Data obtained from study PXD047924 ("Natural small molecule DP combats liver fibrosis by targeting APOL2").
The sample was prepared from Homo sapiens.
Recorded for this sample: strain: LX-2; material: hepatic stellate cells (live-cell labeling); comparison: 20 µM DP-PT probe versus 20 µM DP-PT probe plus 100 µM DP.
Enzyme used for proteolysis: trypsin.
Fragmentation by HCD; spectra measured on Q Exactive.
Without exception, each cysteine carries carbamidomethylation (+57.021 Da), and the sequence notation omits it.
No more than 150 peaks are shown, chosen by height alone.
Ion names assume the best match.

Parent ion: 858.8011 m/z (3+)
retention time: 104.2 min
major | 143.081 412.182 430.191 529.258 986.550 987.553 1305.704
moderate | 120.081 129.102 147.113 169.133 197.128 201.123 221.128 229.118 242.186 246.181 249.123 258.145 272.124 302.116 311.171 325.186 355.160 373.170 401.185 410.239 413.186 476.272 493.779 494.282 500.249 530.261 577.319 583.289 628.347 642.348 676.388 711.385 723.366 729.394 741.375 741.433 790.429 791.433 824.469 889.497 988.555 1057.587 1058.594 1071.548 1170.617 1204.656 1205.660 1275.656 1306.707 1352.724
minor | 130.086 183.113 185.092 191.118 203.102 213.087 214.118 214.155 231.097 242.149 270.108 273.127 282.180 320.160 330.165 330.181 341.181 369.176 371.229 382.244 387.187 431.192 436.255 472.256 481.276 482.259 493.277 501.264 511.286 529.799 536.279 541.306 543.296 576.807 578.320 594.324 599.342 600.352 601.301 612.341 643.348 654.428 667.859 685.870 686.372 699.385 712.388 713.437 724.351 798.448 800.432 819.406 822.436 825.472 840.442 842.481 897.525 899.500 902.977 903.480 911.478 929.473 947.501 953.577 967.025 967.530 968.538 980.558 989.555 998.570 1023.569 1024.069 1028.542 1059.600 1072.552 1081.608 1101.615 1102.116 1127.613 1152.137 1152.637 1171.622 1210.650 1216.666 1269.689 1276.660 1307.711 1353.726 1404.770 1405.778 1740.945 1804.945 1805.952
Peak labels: 147.113 is y1 +K; 246.181 is y2 +V; 476.272 is y4 +TE; 577.319 is y5 +T; 676.388 is y6 +V; 790.429 is y7 +N; 889.497 is y8 +V; 986.550 is y9 +P; 493.779 is y9++; 1057.587 is y10 +A; 1204.656 is y11 +F; 1305.704 is y12 +T; 1404.770 is y13 +V; 1804.945 is y17; 902.977 is y17++; 967.025 is y18++ +K; 1023.569 is y19++ +L; 1101.615 is y21++ +GV; 1152.137 is y22++ +T; 1216.666 is y23++ +E; 143.081 is b1 +(+43.01)-V; 272.124 is b2 +E; 373.170 is b3 +T; 430.191 is b4 +G; 529.258 is b5 +V; 642.348 is b6 +L; 1071.548 is b10; 536.279 is b10++; 1170.617 is b11 +V; 1269.689 is b12 +V; 685.870 is b13++ +T; 129.102 is y1-H2O; 130.086 is y1-NH3; 330.181 is y6-NH3++; 968.538 is y9-H2O; 594.324 is y11-NH3++; 355.160 is b3-H2O; 412.182 is b4-H2O; 576.807 is b11-H2O++; 1352.724 is b13-H2O; 501.264 is a5; 169.133 is internal PV-CO; 183.113 is internal VT-H2O; 185.092 is internal TT-H2O; 197.128 is internal PV; 201.123 is internal VT; 203.102 is internal TT; 213.087 is internal ET-H2O; 214.118 is internal VN; 214.155 is internal KP(+15.99)-CO; 221.128 is internal TF-CO; 229.118 is internal EV; 231.097 is internal ET; 242.149 is internal KP(+15.99); 242.186 is internal LK; 249.123 is internal TF; 258.145 is internal TGV; 302.116 is internal P(+15.99)GM; 311.171 is internal PVN; 320.160 is internal TFA; 330.165 is internal TEV; 371.229 is internal TGVL; 387.187 is internal ETGV; 401.185 is internal P(+15.99)GMV; 410.239 is internal PVNV; 500.249 is internal P(+15.99)GMVV; 511.286 is internal PVNVT; 601.301 is internal P(+15.99)GMVVT; 120.081 is immonium F; 273.127 is b2 M+1; 413.186 is b4-H2O M+1; 431.192 is b4 M+1; 494.282 is y9++ M+1; 530.261 is b5 M+1; 578.320 is y5 M+1; 643.348 is b6 M+1; 686.372 is b13++ M+1; 791.433 is y7 M+1; 903.480 is y17++ M+1; 967.530 is y18++ M+1; 987.553 is y9 M+1; 988.555 is y9 M+2; 989.555 is y9 M+3; 1024.069 is y19++ M+1; 1058.594 is y10 M+1; 1059.600 is y10 M+2; 1072.552 is b10 M+1; 1102.116 is y21++ M+1; 1152.637 is y22++ M+1; 1171.622 is b11 M+1; 1205.660 is y11 M+1; 1306.707 is y12 M+1; 1307.711 is y12 M+2; 1353.726 is b13-H2O M+1; 1405.778 is y13 M+1; 1805.952 is y17 M+1
Sequence: (+43.01)-VETGVLKP(+15.99)GMVVTFAPVNVTTEVK 0.65; (+43.01)-VETGVLKPGM(+15.99)VVTFAPVNVTTEVK 0.25
Same sequence; the site is what is uncertain.
Observed mass: 2573.381 Da